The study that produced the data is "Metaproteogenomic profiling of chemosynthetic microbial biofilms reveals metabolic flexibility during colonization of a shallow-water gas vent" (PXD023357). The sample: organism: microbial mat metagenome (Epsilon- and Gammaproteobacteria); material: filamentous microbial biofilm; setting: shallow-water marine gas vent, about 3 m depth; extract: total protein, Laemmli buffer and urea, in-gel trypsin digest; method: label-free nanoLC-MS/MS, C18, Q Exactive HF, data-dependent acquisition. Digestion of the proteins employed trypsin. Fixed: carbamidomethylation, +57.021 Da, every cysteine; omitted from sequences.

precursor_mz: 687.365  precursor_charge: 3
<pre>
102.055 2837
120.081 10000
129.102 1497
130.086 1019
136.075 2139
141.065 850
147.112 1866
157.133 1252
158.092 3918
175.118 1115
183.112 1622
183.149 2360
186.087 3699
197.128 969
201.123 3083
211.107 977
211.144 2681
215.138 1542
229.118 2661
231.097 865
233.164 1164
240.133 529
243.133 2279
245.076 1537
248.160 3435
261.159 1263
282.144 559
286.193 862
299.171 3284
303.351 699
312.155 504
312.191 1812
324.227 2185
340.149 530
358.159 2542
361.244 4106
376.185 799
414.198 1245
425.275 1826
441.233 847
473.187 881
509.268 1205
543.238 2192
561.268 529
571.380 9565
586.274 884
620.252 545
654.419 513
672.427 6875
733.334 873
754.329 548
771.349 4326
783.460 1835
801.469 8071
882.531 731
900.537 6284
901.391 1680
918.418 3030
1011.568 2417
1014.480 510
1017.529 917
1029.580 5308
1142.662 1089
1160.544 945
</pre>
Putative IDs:
* NALDELDFLEVETPIITK [0.99]
Modified residues: none
Elemental formula: C93H150N20O32
Calculated monoisotopic mass: 2059.0725 Da
Explained intensity: 90%
Bond coverage: 14 of 17
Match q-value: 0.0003
Order not fixed by the main ion series: N1-A2, L6-D7, P14-I15
Assigned peaks: 102.055 E immonium, 120.081 F immonium, 129.102 y1-18, 130.086 y1-17, 147.112 y1, 158.092 a2, 183.149 internal PI-28, 186.087 b2, 197.128 internal IT-18, 201.123 internal LD-28, 211.144 internal PI, 215.138 internal IT, 229.118 internal LD, 231.097 internal ET, 233.164 internal FL-28, 243.133 internal EL, 245.076 internal DE, 248.160 y2, 261.159 internal FL, 282.144 b3-17, 286.193 y5^2, 299.171 b3, 312.191 internal TPI, 324.227 internal PII, 340.149 internal LDE-18, 358.159 internal LDE, 361.244 y3, 376.185 internal LDF, 414.198 b4, 425.275 internal TPII, 441.233 internal ETPI, 473.187 internal DELD, 543.238 b5, 571.380 y5, 654.419 y6-18, 672.427 y6, 754.329 b7-17, 771.349 b7, 783.460 y7-18, 801.469 y7, 882.531 y8-18, 900.537 y8, 901.391 b8-17, 918.418 b8, 1011.568 y9-18, 1014.480 b9-17, 1029.580 y9, 1142.662 y10, 1160.544 b10